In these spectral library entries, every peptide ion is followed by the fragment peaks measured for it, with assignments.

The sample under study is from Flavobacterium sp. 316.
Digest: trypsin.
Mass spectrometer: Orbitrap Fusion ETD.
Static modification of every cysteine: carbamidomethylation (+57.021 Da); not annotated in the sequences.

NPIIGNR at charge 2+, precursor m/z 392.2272
120.196 67
121.156 25
125.132 59
127.124 15
129.177 161
130.091 91
132.154 18
136.187 26
139.196 19
141.134 60
143.140 14
147.178 37
148.962 323
150.108 189
153.139 18
155.093 33
156.107 21
157.125 29
158.134 102
159.200 34
163.654 13
167.193 81
168.170 28
169.105 19
171.176 28
172.130 37
175.118 371 y1
176.247 43
177.183 21
181.132 31
182.165 23
183.168 320
184.151 98
185.296 39
187.139 18
193.211 55
194.149 26
195.223 165
199.079 49
200.189 15
201.202 81
202.215 32
203.224 18
209.207 16
210.176 15
211.201 78
212.161 114
213.218 55
214.897 21
216.190 15
220.182 100
221.170 92
223.116 20
224.106 19
225.101 23
226.128 39
227.089 23
229.218 18
230.199 24
235.000 21
236.927 14
238.241 65
240.113 20
242.327 18
244.058 14
249.129 14
266.154 352
291.213 267
308.216 167
329.198 184
334.196 321
340.391 153
346.189 999 y3
347.137 148
375.230 156
376.035 49
384.281 25
425.222 41
440.302 35
442.236 100 y4-NH3
443.205 31
459.262 908 y4
460.275 187
469.350 45
489.351 39
500.310 14
555.446 62
556.324 28
572.350 296 y5
573.414 111
582.369 54
586.389 25
587.404 25
588.530 22
652.405 18
653.630 16
656.759 16
669.520 36
670.602 21
671.395 19
Posterior probability: 98%